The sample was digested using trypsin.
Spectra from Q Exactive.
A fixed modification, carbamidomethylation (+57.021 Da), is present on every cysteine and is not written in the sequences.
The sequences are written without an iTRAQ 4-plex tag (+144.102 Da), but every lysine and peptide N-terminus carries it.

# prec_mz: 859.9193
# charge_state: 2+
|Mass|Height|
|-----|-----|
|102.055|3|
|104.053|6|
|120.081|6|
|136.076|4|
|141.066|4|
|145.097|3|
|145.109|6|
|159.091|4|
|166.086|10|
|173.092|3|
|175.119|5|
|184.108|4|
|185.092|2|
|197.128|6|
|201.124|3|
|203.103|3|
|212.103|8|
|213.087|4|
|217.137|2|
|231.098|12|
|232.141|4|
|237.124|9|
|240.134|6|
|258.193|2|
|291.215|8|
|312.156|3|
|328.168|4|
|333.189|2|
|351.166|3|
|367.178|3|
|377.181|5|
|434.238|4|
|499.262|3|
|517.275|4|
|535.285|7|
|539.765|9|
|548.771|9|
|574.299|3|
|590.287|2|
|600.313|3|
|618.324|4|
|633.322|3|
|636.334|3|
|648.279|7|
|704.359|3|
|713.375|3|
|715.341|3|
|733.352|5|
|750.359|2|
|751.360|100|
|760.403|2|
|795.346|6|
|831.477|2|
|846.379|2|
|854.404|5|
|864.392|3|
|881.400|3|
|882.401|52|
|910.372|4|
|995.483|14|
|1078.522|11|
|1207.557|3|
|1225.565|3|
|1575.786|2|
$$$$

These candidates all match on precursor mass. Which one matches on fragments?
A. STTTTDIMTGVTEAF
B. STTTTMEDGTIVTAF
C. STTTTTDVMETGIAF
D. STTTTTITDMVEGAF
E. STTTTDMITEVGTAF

It's E: STTTTDMITEVGTAF. Matches among the b and y ions: 9 for A, 7 for B, 7 for C, 7 for D and 11 for E.

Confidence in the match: 0.99
Peak assignments:
m/z 102.06: immonium E
m/z 104.05: immonium M
m/z 120.08: immonium F
m/z 145.10: int. TA-CO
m/z 145.11: whole tag
m/z 166.09: y1
m/z 173.09: int. TA
m/z 185.09: int. TT-H2O
m/z 203.10: int. TT
m/z 213.09: int. TE-H2O
m/z 231.10: int. TE
m/z 232.14: b1
m/z 237.12: y2
m/z 333.19: b2
m/z 377.18: y4-H2O
m/z 434.24: b3
m/z 517.28: b4-H2O
m/z 535.29: b4
m/z 618.32: b5-H2O
m/z 636.33: b5
m/z 733.35: b6-H2O
m/z 751.36: b6
m/z 854.40: a7
m/z 864.39: b7-H2O
m/z 882.40: b7
m/z 995.48: b8
m/z 1078.52: b9-H2O
m/z 1207.56: b10-H2O
m/z 1225.57: b10